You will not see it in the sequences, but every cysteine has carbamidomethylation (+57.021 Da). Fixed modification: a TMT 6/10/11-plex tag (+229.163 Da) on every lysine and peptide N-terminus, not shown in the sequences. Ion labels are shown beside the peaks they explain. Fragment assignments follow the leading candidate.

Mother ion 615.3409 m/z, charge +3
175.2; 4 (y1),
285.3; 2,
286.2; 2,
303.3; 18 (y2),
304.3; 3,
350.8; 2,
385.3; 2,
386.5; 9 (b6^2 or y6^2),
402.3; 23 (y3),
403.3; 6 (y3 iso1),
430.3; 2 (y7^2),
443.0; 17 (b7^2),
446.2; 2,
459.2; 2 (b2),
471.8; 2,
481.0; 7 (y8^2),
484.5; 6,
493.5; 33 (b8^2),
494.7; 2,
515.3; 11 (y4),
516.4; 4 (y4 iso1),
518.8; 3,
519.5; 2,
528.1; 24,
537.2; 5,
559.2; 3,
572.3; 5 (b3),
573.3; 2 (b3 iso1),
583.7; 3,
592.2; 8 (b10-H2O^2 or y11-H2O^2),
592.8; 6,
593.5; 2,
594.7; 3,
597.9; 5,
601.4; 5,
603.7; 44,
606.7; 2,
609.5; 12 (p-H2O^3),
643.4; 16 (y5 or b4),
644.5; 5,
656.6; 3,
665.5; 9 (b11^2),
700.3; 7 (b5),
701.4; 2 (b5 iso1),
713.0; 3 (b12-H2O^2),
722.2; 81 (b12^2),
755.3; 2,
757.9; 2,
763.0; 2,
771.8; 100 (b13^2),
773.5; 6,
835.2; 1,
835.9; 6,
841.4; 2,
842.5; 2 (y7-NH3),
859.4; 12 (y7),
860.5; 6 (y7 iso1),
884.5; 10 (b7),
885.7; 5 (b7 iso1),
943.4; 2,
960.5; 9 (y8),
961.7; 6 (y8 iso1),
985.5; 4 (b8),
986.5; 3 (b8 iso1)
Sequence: NDIAGALTSEQLVQR - 99%
Monoisotopic mass: 1843.0002 Da; Precursor error: +0.3 ppm; Intensity explained: 73%; Taxon: Paratrimastix pyriformis; Neutral mass: 1843.001 Da; Residues the ladder does not order: N1-D2, A4-G5, A6-L7, S9-Q11

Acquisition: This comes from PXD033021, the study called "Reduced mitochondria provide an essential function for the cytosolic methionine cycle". Source species: Paratrimastix pyriformis. Sample conditions: material: cells; tmt channels: differential centrifugation subcellular fractions (LOPIT). Digested with trypsin. Fragmentation by CID; spectra measured on Orbitrap Fusion. Fragment tolerance: 0.5 m/z.